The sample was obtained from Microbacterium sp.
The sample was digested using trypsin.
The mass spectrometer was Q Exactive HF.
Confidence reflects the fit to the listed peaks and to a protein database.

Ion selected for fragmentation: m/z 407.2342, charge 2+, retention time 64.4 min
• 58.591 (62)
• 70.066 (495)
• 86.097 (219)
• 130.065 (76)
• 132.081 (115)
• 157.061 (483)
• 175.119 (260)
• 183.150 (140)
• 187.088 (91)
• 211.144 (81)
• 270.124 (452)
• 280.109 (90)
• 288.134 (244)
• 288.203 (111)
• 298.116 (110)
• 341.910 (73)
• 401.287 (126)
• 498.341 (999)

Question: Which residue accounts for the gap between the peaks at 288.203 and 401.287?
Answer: A gap of 113.084 fits leucine or isoleucine (L/I), residue mass 113.084.

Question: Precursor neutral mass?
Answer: 812.454 Da, from (m/z − 1.00728) × 2.

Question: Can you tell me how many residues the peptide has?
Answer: The peptide has 7 residues.

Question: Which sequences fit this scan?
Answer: [Acetyl]-MAAPILR
Confidence: 90%
Alternative assignments: none

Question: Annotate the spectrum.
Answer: 70.066 [immonium P] | 86.097 [immonium L/I] | 175.119 [y1] | 183.150 [PI-CO internal] | 211.144 [PI internal] | 288.134 [a3] | 288.203 [y2] | 298.116 [b3-H2O] | 401.287 [y3] | 498.341 [y4]

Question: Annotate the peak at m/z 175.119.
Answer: m/z 175.119 is identified as y1, representing the last residue (R), charge 1+.